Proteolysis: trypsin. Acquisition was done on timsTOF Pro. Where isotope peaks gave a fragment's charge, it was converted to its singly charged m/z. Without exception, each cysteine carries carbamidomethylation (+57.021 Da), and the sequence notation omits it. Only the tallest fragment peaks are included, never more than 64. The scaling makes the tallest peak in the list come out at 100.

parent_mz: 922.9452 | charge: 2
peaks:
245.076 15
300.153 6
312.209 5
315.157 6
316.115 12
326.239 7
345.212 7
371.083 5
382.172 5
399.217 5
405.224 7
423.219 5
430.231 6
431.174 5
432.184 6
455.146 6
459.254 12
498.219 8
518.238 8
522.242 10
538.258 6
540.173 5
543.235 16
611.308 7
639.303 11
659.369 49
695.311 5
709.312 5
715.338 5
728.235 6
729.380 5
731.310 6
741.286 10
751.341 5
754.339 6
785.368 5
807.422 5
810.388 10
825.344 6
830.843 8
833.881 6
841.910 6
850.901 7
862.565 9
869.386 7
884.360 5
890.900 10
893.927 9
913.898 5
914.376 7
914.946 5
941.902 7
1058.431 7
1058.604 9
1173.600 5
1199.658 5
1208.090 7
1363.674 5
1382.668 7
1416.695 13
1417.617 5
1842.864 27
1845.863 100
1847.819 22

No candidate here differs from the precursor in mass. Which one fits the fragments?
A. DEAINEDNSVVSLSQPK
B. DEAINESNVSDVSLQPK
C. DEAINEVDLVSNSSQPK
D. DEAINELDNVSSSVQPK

Selected: A, DEAINEDNSVVSLSQPK.

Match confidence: very strong
Marked peaks: y4 = 459.254 | y6 = 659.369 | y10 = 1058.604 | y11 = 1173.600 | y13 = 1416.695 | b2 = 245.076 | b3 = 316.115 | b5 = 543.235